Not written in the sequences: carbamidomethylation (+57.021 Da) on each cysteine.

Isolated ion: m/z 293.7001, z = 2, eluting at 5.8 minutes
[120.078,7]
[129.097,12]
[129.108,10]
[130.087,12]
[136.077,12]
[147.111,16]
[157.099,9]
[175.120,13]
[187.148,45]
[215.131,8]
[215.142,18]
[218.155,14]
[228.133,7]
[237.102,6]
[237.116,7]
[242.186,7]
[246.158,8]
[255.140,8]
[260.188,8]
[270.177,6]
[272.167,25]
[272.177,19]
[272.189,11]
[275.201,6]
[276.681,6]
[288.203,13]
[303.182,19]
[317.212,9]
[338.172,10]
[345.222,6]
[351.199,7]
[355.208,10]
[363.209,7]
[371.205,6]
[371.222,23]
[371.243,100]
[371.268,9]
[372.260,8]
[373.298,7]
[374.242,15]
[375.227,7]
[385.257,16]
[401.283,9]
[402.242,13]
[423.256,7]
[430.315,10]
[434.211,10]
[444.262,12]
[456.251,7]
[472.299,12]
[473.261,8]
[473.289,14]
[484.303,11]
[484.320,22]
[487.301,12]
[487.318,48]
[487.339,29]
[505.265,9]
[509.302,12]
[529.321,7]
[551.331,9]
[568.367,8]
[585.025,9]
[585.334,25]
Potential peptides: not identified
Precursor neutral mass: 585.386 Da

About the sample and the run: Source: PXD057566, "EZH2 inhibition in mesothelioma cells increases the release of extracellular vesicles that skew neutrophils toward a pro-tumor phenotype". The origin of the sample is Homo sapiens. Experimental condition: strain: MSTO-211H; health: malignant pleural mesothelioma; material: spheroid cell lysate; treatment: EPZ-6438 (tazemetostat); dose: 10 µM; time: 72 h; setting: multicellular spheroids; method: micro-LC C18, TripleTOF 5600+, positive mode. Protease for the digest: trypsin.